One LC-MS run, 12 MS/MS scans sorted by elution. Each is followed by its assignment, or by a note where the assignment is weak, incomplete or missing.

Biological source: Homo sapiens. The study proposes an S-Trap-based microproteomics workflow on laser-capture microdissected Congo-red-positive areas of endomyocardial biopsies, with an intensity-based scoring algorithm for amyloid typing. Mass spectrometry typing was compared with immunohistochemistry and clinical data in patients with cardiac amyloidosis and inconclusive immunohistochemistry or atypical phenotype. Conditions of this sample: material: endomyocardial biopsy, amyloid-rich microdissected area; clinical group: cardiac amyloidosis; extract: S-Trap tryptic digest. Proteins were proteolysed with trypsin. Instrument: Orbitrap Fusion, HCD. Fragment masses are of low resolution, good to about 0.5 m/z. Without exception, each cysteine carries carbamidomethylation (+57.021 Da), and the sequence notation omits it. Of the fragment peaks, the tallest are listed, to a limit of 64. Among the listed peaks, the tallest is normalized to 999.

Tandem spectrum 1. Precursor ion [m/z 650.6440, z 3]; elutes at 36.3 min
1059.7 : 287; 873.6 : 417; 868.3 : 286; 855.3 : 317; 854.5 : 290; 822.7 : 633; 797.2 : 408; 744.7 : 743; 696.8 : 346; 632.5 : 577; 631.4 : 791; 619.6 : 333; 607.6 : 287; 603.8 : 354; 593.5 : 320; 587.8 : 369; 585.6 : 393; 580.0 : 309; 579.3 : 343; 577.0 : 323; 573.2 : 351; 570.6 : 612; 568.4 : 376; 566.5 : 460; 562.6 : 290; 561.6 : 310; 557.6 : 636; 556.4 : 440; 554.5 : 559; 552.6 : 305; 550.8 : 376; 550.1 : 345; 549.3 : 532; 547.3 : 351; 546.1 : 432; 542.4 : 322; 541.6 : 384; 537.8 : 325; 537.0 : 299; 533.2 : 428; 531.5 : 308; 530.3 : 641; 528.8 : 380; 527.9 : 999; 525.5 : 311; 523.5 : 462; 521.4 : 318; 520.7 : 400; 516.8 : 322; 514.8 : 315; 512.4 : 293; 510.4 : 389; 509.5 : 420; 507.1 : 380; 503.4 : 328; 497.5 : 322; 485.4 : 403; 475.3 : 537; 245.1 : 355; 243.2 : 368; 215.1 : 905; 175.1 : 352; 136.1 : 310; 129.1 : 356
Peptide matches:
- LEDEEEM(ox)NAELTAK(fo)KR, less likely, 25%
- LEDEEEM(ox)NAELTAKK(fo)R, less likely, 15%
Explained peaks, assuming the first: 215.1: a2, 631.4: y5, 744.7: y6, 530.3: y4, 873.6: y7, 797.2: y13++, 243.2: b2, 175.1: y1, 512.4: y4-H2O, 854.5: y14++

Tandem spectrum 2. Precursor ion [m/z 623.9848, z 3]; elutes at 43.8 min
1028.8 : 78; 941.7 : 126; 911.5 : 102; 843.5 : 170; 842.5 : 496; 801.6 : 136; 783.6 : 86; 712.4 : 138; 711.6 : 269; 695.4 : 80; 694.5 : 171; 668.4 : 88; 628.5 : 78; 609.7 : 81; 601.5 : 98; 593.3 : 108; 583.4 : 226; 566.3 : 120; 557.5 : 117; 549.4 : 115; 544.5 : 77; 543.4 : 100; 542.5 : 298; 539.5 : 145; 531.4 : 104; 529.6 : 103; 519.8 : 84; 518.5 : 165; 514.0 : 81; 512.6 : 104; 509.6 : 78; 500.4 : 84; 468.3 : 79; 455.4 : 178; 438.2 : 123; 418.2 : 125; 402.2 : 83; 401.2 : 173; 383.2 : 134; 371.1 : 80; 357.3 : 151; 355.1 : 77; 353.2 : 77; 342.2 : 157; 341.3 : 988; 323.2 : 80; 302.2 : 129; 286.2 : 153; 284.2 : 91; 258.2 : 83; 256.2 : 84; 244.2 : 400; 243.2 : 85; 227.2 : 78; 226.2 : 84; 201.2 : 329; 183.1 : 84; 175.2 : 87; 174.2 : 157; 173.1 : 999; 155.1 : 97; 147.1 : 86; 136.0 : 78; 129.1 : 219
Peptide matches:
- TVTVK(fo)EDQVMQQNPPK, highly likely, 90%
Modifications: formylation on K5; Bond coverage: 10 of 15
Explained peaks: 173.1: a2, 341.3: y3, 842.5: y7, 244.2: y2, 201.2: b2, 711.6: y6, 583.4: y5, 455.4: y4, 401.2: b4 or b7++, 843.5: y7 13C, 712.4: y6 13C, 801.6: b7, 302.2: b3, 566.3: y5-NH3, 557.5: b5 or y14+++, 147.1: y1, 226.2: y2-H2O

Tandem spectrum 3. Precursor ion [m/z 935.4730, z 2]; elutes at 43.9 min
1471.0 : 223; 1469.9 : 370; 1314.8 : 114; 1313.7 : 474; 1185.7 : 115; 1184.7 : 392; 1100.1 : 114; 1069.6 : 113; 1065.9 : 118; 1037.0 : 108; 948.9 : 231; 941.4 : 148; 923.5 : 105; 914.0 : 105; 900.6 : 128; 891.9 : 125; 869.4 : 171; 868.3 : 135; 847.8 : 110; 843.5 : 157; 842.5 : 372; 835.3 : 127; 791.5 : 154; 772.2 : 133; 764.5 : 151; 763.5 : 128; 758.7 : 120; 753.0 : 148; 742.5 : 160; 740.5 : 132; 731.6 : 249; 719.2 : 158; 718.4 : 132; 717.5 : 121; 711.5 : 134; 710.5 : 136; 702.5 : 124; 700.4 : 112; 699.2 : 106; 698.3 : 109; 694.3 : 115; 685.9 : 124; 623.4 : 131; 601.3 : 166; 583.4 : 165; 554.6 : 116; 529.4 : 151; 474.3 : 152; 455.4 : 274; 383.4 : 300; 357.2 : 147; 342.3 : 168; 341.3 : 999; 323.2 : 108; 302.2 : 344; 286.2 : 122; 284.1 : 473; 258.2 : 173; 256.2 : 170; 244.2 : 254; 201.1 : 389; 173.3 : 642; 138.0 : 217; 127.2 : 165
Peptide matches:
- TVTVK(fo)EDQVMQQNPPK, highly likely, 90%
Modifications: formylation on K5; Bond coverage: 13 of 15
Explained peaks: 341.3: y3, 173.3: a2, 1313.7: y11, 284.1: b3-H2O, 1184.7: y10, 201.1: b2, 842.5: y7, 1469.9: y12, 302.2: b3, 383.4: b4-H2O, 455.4: y4, 244.2: y2, 1471.0: y12 13C, 583.4: y5, 843.5: y7 13C, 529.4: a5, 941.4: y8, 711.5: y6, 1185.7: y10 13C, 1314.8: y11 13C, 1069.6: y9, 323.2: y3-H2O, 923.5: y8-H2O

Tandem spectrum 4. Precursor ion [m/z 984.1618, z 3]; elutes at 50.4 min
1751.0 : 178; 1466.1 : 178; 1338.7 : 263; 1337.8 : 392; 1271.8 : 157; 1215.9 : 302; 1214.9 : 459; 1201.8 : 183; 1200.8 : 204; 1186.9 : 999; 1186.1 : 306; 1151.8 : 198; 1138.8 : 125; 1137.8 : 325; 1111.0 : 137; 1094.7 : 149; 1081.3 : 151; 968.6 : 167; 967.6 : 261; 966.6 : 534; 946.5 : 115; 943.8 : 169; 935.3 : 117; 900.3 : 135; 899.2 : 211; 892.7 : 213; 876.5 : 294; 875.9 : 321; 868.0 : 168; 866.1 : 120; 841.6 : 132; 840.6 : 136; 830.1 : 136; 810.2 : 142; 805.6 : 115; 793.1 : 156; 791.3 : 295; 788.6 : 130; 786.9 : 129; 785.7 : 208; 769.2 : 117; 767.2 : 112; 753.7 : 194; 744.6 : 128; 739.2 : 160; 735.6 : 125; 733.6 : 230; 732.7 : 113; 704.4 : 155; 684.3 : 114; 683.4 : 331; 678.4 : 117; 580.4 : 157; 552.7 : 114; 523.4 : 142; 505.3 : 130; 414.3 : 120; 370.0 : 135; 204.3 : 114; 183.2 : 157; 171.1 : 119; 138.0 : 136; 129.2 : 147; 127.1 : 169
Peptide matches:
- GPTGPIGPP(ox)GPAGQP(ox)GDKGEGGAP(ox)GLP(ox)GIAGPR, less likely, 35%
Explained peaks: 966.6: y10, 1214.9: y27++, 1337.8: y15, 683.4: y7, 1137.8: y25++, 875.9: y19++, 1186.1: y26++, 791.3: y17++ or y26+++, 1338.7: y15 13C, 967.6: y10 13C, 733.6: y16++, 1200.8: b14, 1151.8: y13, 1201.8: b14 13C, 1751.0: y19, 1466.1: y16, 580.4: b7, 1081.3: y24++, 1094.7: y12, 523.4: b6, 684.3: y7 13C

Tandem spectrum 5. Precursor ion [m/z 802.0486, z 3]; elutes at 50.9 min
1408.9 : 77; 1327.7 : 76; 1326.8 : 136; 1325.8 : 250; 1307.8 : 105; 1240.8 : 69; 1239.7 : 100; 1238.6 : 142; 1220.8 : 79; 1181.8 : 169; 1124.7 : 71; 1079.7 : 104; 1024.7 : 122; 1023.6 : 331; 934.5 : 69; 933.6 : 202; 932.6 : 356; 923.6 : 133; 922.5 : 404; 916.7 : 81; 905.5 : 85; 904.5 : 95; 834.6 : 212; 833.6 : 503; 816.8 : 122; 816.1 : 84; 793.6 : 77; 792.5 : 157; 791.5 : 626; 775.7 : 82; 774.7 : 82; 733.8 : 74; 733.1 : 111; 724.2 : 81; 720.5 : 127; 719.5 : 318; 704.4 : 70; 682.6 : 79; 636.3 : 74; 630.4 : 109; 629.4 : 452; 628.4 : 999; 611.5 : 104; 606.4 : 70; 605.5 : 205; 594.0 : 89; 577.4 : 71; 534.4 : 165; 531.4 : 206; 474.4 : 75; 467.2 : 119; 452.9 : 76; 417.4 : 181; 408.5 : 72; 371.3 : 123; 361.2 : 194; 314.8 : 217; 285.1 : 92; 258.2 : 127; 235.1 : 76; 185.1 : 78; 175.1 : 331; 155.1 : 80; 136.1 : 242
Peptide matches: no peptide assigned

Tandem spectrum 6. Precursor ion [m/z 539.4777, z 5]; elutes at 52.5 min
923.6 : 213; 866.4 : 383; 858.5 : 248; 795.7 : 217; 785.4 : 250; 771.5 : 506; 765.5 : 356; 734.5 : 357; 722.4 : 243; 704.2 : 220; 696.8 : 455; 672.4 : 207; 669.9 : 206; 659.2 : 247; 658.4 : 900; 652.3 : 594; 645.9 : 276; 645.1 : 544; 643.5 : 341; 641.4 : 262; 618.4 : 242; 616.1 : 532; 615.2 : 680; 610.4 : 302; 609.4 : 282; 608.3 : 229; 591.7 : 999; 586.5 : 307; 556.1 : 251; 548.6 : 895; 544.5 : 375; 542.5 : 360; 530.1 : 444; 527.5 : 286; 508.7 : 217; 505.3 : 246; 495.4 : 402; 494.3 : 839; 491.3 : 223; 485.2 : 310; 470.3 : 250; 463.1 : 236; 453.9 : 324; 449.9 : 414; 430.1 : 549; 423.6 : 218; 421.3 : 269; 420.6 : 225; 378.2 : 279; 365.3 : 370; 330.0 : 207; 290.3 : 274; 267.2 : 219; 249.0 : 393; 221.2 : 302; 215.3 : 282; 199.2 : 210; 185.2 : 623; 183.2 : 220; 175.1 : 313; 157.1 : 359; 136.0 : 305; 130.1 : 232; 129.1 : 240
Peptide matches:
- VQHELDEAEERADIAESQVNK(me)LR, highly likely, 85%
Modifications: methylation on K21; Bond coverage: 12 of 22
Explained peaks: 658.4: y17+++, 548.6: y14+++, 494.3: b4, 615.2: y16+++, 430.1: y7++ or y11+++, 771.5: y6, 696.8: y18+++, 544.5: y4, 365.3: b3, 157.1: y1-H2O, 643.5: y5, 175.1: y1, 470.3: b12+++, 858.5: y7, 722.4: b6, 183.2: b3++

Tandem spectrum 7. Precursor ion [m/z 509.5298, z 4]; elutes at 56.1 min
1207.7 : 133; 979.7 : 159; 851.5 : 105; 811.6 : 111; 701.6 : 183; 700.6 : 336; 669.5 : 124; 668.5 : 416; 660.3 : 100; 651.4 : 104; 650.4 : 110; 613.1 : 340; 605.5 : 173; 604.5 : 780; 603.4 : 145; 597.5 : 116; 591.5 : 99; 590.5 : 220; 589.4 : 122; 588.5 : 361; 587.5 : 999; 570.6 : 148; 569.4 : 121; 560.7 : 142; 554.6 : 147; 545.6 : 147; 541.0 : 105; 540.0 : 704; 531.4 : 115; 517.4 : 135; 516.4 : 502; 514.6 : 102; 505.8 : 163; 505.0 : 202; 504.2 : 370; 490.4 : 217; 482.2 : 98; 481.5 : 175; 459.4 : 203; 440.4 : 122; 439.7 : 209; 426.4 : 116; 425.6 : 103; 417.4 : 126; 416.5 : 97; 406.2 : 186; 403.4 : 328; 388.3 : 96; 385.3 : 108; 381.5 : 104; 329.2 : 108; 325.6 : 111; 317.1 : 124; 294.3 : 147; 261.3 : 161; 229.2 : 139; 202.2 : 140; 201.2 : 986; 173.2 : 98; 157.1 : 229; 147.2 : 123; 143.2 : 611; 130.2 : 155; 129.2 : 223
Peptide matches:
- DLQHRLDEAEQLALK(me)GGK, about even, 45%
- DLQHRLDEAEQIALK(me)GGK, about even, 45%
Explained peaks, assuming the first: 587.5: y6, 201.2: a2, 604.5: b10++, 540.0: b9++, 516.4: y5, 668.5: b11++, 504.2: b8++, 588.5: y6 13C, 700.6: y7, 403.4: y4, 129.2: y1-H2O, 439.7: b7++, 701.6: y7 13C, 261.3: y3, 294.3: y6++, 603.4: y16+++, 560.7: y15+++, 229.2: b2, 517.4: y5 13C, 1207.7: b10, 147.2: y1, 569.4: y6-H2O, 811.6: y8-NH3, 650.4: b5, 329.2: a3, 385.3: y4-H2O

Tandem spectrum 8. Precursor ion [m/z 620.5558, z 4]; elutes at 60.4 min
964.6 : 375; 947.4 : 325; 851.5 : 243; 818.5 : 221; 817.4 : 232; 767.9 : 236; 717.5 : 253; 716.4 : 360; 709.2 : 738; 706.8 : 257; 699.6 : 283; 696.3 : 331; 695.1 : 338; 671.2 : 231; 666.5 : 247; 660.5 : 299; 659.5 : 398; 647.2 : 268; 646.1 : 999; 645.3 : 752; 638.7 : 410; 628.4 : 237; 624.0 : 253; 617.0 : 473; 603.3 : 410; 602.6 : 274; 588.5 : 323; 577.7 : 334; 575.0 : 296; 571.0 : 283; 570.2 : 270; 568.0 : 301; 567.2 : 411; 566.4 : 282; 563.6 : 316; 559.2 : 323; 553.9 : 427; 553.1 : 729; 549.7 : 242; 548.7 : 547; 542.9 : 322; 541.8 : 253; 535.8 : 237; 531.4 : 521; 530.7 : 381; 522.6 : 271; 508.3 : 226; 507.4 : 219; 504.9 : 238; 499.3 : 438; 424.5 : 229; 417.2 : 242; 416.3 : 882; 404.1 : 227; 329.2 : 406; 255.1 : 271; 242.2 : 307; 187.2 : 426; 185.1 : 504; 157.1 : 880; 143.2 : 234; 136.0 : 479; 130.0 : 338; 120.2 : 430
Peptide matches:
- ALGIS(fo)PFHEHAEVVFTANDSGPR, more likely than not, 80%
Explained peaks: 416.3: y4, 157.1: a2 or y1-H2O, 645.3: y6, 709.2: b13++ or y19+++, 531.4: y5, 185.1: b2, 120.2: Imm-F, 567.2: b6, 638.7: y17+++, 329.2: y3, 659.5: b12++, 964.6: y9, 716.4: y7, 242.2: b3, 255.1: y2-NH3, 851.5: b8, 417.2: y4 13C, 817.4: y8

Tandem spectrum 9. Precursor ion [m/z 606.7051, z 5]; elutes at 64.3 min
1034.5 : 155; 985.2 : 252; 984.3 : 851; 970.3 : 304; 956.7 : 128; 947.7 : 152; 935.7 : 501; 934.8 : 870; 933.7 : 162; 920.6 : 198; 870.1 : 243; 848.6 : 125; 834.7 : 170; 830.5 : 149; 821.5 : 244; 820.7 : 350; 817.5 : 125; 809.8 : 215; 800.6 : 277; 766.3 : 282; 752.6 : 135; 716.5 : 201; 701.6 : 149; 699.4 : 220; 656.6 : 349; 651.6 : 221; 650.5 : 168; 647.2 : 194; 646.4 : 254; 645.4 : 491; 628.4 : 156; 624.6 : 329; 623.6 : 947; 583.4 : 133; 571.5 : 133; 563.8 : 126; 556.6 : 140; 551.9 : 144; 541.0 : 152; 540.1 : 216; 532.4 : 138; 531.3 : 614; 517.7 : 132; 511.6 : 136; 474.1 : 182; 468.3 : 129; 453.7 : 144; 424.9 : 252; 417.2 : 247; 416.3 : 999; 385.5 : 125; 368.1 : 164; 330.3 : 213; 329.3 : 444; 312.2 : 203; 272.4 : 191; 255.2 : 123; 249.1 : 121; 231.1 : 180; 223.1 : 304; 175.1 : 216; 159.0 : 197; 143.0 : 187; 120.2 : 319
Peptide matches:
- SYWK(me)ALGISPFHEHAEVVFTANDSGPR, more likely than not, 80%
Explained peaks: 416.3: y4, 623.6: b16+++, 934.8: b16++, 984.3: b17++, 531.3: y5, 645.4: y6, 329.3: y3, 656.6: b17+++, 120.2: Imm-F, 223.1: a2, 646.4: y6 13C, 417.2: y4 13C, 870.1: b15++, 699.4: y7-NH3, 175.1: y1, 716.5: y7, 272.4: y2, 834.7: b14++, 650.5: b5, 933.7: b8, 701.6: b12++, 532.4: y5 13C, 817.5: y8

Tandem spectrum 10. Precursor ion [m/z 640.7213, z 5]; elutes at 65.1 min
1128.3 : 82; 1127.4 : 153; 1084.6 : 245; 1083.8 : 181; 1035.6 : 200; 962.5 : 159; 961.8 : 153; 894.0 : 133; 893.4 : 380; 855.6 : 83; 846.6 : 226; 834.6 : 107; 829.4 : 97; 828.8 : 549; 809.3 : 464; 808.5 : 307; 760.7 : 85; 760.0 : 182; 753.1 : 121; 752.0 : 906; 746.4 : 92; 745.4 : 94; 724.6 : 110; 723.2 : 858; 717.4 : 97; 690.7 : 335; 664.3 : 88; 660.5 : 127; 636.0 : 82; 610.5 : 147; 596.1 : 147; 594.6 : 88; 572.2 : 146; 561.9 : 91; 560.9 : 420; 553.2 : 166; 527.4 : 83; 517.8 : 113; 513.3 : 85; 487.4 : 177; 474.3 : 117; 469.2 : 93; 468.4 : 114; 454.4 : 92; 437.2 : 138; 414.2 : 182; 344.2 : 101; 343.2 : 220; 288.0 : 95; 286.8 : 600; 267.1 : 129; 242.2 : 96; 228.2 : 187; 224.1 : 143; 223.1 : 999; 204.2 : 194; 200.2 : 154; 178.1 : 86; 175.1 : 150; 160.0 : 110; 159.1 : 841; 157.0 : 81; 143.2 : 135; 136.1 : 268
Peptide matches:
- SYWK(fo)ALGISPFHEHAEVVFTANDSGPRR, more likely than not, 70%
- (fo)-SYWKALGISPFHEHAEVVFTANDSGPRR, less likely, 5%
- S(fo)YWKALGISPFHEHAEVVFTANDSGPRR, less likely, 5%
Explained peaks, assuming the first: 223.1: a2, 752.0: y20+++, 159.1: Imm-W, 286.8: y5++, 828.8: y15++, 560.9: y10++, 893.4: y16++, 690.7: y18+++, 808.5: y22+++, 136.1: Imm-Y, 760.0: y14++, 1083.8: y19++, 487.4: y9++, 961.8: y17++, 1127.4: y20++, 175.1: y1, 610.5: y11++, 572.2: y5, 437.2: b3, 474.3: b8++, 517.8: b9++, 724.6: y13++, 834.6: b7, 664.3: b5

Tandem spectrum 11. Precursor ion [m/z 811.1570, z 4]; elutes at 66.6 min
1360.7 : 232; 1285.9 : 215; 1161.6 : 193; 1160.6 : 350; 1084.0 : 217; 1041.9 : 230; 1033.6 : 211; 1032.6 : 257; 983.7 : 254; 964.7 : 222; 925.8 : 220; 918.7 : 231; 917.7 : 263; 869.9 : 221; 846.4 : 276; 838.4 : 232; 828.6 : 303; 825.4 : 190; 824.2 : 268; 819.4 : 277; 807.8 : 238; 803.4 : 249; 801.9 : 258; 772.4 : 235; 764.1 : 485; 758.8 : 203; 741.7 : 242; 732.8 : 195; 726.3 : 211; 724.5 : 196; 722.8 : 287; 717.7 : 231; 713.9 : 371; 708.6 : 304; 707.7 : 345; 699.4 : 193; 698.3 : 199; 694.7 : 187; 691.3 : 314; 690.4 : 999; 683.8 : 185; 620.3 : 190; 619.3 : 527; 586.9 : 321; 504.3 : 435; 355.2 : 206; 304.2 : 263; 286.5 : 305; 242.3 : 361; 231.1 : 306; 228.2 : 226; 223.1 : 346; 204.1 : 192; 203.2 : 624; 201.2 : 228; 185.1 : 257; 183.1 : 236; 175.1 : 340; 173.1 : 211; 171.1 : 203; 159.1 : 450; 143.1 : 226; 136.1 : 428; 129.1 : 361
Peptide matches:
- MVSLLQEK(me)NDLQLQVQAEQDNLADAEER, about even, 55%
- MVSLLQEKND(me)LQLQVQAEQDNLADAEER, less likely, 15%
- MVSLLQE(me)KNDLQLQVQAEQDNLADAEER, less likely, 10%
Explained peaks, assuming the first: 690.4: y6, 203.2: a2, 619.3: y5, 764.1: b13++, 504.3: y4, 1160.6: y10, 707.7: b12++, 175.1: y1, 586.9: b10++, 691.3: y6 13C, 231.1: b2, 304.2: y2, 1032.6: y9, 803.4: y7, 1360.7: y12, 1041.9: b18++, 1285.9: y22++ or b11, 1033.6: y9 13C, 1161.6: y10 13C, 620.3: y5 13C

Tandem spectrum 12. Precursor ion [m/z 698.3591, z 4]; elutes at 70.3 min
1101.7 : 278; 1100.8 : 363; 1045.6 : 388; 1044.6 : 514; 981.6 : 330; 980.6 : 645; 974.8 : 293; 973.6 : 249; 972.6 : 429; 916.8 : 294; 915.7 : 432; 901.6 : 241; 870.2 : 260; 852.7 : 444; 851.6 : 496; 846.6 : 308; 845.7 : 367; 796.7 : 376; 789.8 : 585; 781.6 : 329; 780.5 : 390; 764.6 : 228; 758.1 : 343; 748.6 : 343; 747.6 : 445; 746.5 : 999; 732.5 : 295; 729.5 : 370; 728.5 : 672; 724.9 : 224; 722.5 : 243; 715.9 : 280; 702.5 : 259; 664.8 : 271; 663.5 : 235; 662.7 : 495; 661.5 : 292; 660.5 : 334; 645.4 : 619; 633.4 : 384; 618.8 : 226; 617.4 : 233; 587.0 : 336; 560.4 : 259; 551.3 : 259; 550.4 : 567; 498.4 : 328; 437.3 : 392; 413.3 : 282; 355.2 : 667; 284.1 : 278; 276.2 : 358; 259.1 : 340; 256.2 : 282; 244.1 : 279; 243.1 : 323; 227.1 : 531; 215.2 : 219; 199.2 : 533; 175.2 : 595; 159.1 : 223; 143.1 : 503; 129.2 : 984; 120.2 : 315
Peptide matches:
- IK(me)IEFTPEQIEEFKEAFM(ox)LFDR, highly likely, 85%
Modifications: methylation on K2 and oxidation on M18; Bond coverage: 15 of 21
Explained peaks: 746.5: b6, 728.5: b6-H2O, 645.4: b5, 175.2: y1, 789.8: y12++, 550.4: y4, 1044.6: y8, 747.6: b6 13C, 972.6: b8, 437.3: y3, 1045.6: y8 13C, 729.5: b6-H2O 13C, 1100.8: b9, 587.0: y9++, 660.5: y10++, 498.4: b4, 120.2: Imm-F, 974.8: y15++, 256.2: b2, 715.9: y11-H2O++, 1101.7: b9 13C, 551.3: y4 13C, 973.6: b8 13C, 617.4: a5, 724.9: y11++